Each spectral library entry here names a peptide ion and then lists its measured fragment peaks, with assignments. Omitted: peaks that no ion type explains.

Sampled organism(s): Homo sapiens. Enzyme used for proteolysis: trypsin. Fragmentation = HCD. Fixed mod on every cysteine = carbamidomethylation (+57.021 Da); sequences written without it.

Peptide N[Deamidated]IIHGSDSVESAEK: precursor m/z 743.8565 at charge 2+
102.06 61 imm. E
110.07 535 imm. H
129.10 213 y(1)-H2O
130.09 111 y(1)-NH3
147.11 193 y(1)
159.08 26 internal SA
195.09 62 internal HG
201.12 274 a(2)
223.15 49 internal IH-CO
229.12 295 b(2)
251.15 93 internal IH
258.15 91 y(2)-H2O
276.16 88 y(2)
342.20 18 b(3)
347.19 56 y(3)
397.15 34 internal HGSD
434.22 142 y(4)
451.27 81 a(4)
479.26 142 b(4)
536.29 25 b(5)
545.26 16 y(5)-H2O
563.27 70 y(5)
564.25 95 y(11)-H2O++
573.26 999 y(11)++
620.79 16 y(12)-H2O++
629.80 150 y(12)++
630.30 159 y(12)++ iso1
686.34 69 y(13)++
734.85 108 precursor-H2O++
738.34 59 b(7)
749.36 96 y(7)
807.36 46 b(8)-H2O
825.38 53 b(8)
906.44 25 b(9)-H2O
924.43 25 b(9)
951.42 62 y(9)
990.44 50 y(10)-H2O
1008.45 513 y(10)
1053.48 65 b(10)
1122.51 23 b(11)-H2O
1127.51 19 y(11)-H2O
1140.50 22 b(11)
1145.51 242 y(11)
1193.56 17 b(12)-H2O
1340.60 59 b(13)
Estimated probability: 99%

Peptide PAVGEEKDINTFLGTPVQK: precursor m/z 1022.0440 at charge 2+
141.10 68 a(2)
147.11 38 y(1)
169.10 268 b(2)
169.13 62 internal PV-CO
187.07 28 internal GE
197.13 35 internal PV
257.16 152 y(2)-H2O
258.14 217 y(2)-NH3
268.17 122 b(3)
275.17 241 y(2)
286.14 29 internal VGE
325.19 298 b(4)
374.24 26 y(3)
415.18 26 internal VGEE
426.23 56 a(5)
454.23 116 b(5)
471.29 999 y(4)
572.34 122 y(5)
583.28 202 b(6)
629.36 296 y(6)
711.37 159 b(7)
742.45 170 y(7)
808.38 63 b(8)-H2O
826.40 231 b(8)
888.47 98 y(16)++
889.53 104 y(8)
938.01 57 y(17)++
939.49 238 b(9)
990.54 126 y(9)
1013.04 203 precursor-H2O++
1013.55 394 precursor-NH3++
1053.52 60 b(10)
1104.62 239 y(10)
1154.57 49 b(11)
1217.68 137 y(11)
1301.65 133 b(12)
1332.72 216 y(12)
1414.74 57 b(13)
1460.80 113 y(13)
1554.80 92 b(15)-H2O
1572.79 337 b(15)
1589.87 89 y(14)
1768.92 53 b(17)
1775.92 64 y(16)
Estimated probability: 99%

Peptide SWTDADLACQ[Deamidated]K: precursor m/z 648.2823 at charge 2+
129.10 131 y(1)-H2O
130.09 74 y(1)-NH3
133.04 54 imm. C(cam)
147.11 128 y(1)
159.08 22 internal DA-CO
159.09 143 imm. W
187.07 43 internal DA
189.09 24 internal TD-CO
199.07 26 internal TD-H2O
201.12 32 internal DL-CO
217.08 75 internal TD
229.12 27 internal DL
232.07 37 internal AC
246.12 999 a(2)
256.11 29 b(2)-H2O
258.15 71 y(2)-H2O
270.11 31 internal TDA-H2O
274.12 577 b(2)
276.16 77 y(2)
288.12 26 internal TDA
290.08 48 internal CQ[Deamidated]
300.16 66 internal ADL
302.10 81 internal DAD
345.16 35 internal LAC
361.12 38 internal ACQ[Deamidated]
375.17 29 b(3)
403.14 125 internal TDAD
415.18 34 internal DADL
418.18 55 y(3)-H2O
419.16 35 y(3)-NH3
436.19 432 y(3)
502.72 25 y(9)-H2O++
507.22 418 y(4)
620.31 300 y(5)
717.33 27 y(6)-H2O
735.33 207 y(6)
806.37 270 y(7)
921.40 302 y(8)
1004.43 37 y(9)-H2O
1022.45 594 y(9)
Estimated probability: 99%